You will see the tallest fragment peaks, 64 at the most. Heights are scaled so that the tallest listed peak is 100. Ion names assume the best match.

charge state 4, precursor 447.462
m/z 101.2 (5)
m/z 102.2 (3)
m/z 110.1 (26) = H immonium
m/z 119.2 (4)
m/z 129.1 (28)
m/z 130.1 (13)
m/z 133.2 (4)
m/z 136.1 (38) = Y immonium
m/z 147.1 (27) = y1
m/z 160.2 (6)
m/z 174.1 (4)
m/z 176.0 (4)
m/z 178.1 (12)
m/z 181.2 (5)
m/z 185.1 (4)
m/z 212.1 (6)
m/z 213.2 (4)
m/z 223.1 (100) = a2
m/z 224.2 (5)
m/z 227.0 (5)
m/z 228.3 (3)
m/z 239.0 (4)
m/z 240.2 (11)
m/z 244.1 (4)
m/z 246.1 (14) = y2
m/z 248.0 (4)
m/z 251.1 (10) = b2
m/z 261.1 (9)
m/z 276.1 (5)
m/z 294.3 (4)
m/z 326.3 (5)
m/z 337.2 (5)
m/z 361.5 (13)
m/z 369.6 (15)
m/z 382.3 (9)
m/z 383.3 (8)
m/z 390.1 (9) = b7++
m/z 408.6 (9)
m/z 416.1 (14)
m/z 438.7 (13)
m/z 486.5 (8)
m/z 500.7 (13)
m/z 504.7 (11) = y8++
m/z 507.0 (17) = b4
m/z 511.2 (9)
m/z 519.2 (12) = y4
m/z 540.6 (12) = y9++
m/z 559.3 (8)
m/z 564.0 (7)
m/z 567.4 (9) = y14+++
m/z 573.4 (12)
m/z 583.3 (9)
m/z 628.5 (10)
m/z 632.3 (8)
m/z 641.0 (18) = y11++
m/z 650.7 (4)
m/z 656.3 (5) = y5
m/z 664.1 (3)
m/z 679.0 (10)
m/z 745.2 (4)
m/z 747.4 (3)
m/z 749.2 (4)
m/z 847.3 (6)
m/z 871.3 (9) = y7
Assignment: SYQQNSAHTNHC[Carbamidomethyl]IVK
Confidence: 0.99
Modifications: carbamidomethylation on C12 | Share of listed intensity explained: 46% | Observed mass: 1785.819 Da | Stretches of unproven order: N5-S6, T9-N10, C12-I13

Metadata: The protease here was trypsin. Recorded on Orbitrap Fusion Lumos. Expect fragment mass errors of up to 0.5 m/z.